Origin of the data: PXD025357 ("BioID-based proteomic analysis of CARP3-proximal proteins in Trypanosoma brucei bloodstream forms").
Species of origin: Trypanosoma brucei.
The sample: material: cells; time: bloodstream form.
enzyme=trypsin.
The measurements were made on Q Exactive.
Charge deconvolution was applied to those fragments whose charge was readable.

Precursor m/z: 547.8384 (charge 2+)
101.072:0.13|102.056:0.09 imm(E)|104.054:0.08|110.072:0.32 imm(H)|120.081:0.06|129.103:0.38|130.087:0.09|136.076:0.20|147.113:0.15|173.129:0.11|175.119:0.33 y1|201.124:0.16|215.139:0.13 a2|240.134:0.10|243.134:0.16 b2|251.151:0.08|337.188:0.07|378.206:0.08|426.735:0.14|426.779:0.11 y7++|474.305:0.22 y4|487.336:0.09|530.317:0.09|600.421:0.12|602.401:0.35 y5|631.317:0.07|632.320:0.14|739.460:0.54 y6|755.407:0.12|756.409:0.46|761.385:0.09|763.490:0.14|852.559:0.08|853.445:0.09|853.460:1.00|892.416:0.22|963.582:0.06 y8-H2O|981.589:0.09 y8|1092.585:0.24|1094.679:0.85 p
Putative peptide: LELHKLVSR - high
Monoisotopic mass: 1093.6608 Da
Precursor mass error: +1.3 ppm
Bonds covered: 6 of 8
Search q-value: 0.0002
Measured neutral mass: 1093.662 Da